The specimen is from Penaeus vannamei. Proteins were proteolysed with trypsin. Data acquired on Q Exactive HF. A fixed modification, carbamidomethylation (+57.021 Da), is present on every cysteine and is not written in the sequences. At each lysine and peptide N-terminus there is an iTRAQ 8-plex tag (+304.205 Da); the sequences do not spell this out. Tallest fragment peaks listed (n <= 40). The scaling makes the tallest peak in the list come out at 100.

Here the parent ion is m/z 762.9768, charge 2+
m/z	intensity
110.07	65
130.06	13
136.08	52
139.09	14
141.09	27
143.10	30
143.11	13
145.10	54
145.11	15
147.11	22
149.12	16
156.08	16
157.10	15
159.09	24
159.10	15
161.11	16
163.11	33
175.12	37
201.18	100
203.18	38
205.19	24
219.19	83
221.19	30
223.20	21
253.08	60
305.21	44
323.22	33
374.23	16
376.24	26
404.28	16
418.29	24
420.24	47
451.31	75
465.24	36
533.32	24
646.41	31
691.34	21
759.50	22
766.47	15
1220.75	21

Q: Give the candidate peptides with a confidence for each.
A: DLLIISDK
Reliability: 0.98

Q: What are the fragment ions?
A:
* 420.24 = b1
* 451.31 = y1
* 533.32 = b2
* 646.41 = b3
* 759.50 = b4
* 766.47 = y4

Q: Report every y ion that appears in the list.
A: y1 and y4.